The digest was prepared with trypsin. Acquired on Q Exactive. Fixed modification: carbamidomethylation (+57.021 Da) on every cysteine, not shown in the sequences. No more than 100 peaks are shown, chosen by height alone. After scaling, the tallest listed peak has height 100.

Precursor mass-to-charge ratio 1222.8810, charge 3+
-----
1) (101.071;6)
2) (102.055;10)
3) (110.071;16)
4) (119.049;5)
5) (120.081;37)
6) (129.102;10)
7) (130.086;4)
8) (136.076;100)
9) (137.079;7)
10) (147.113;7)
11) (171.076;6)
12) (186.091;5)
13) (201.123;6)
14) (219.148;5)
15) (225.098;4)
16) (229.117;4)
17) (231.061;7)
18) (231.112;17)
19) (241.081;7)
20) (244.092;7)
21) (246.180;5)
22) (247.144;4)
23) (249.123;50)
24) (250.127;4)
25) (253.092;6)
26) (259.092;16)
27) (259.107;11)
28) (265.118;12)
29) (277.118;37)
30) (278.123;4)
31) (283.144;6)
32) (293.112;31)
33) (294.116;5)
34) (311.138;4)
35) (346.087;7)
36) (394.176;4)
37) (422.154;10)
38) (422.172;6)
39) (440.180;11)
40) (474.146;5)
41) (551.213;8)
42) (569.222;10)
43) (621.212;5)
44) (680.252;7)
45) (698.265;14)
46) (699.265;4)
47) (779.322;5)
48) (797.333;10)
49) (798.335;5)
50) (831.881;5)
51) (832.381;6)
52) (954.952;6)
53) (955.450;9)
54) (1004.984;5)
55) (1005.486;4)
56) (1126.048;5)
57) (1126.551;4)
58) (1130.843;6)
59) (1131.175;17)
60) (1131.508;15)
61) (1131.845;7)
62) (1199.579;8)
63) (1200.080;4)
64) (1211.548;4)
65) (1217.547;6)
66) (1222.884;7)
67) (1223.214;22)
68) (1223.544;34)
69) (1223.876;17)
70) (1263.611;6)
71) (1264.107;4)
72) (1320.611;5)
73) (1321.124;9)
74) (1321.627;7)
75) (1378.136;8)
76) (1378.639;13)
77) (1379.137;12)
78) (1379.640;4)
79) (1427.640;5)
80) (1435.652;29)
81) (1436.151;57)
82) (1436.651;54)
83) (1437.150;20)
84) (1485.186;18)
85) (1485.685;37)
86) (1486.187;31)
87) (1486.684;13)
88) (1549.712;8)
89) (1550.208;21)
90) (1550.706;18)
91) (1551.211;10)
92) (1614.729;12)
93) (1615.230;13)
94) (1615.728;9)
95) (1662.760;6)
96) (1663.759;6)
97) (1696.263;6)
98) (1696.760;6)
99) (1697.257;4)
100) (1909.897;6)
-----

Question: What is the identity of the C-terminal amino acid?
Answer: Lysine, i.e. K.

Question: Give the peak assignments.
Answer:
147.11	y1
246.18	y2
1662.76	y14
831.88	y14^2
954.95	y16^2
1378.14	y23^2
1435.65	y24^2
1485.19	y25^2
1549.71	y26^2
1130.84	y28^3
277.12	b2
440.18	b3
569.22	b4
698.27	b5
797.33	b6
129.10	y1-H2O
130.09	y1-NH3
259.11	b2-H2O
422.17	b3-H2O
551.21	b4-H2O
680.25	b5-H2O
779.32	b6-H2O
102.06	a1
249.12	a2
1222.88	p^3
201.12	internal SL
219.15	internal VF-CO
225.10	internal HS
229.12	internal EV
231.06	internal DD
241.08	internal EE-H2O
244.09	internal DQ
247.14	internal VF
253.09	internal DH
259.09	internal EE
265.12	internal YE-CO
283.14	internal FY-CO
293.11	internal YE
311.14	internal FY
346.09	internal DDD
422.15	internal YEE
474.15	internal DDDQ
101.07	Imm-Q
110.07	Imm-H
120.08	Imm-F
136.08	Imm-Y
137.08	Imm-Y M+1
250.13	a2 M+1
278.12	b2 M+1
294.12	internal YE M+1
699.27	b5 M+1
798.34	b6 M+1
832.38	y14^2 M+1
955.45	y16^2 M+1
1131.18	y28^3 M+1
1131.51	y28^3 M+2
1131.85	y28^3 M+3
1223.21	p^3 M+1
1223.54	p^3 M+2
1223.88	p^3 M+3
1378.64	y23^2 M+1
1379.14	y23^2 M+2
1379.64	y23^2 M+3
1436.15	y24^2 M+1
1436.65	y24^2 M+2
1437.15	y24^2 M+3
1485.69	y25^2 M+1
1486.19	y25^2 M+2
1486.68	y25^2 M+3
1550.21	y26^2 M+1
1550.71	y26^2 M+2
1551.21	y26^2 M+3
1663.76	y14 M+1

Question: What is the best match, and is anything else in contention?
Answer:
* EFYEEVDDDQFEIVFVSLDHSEEDLNNYVK	near certain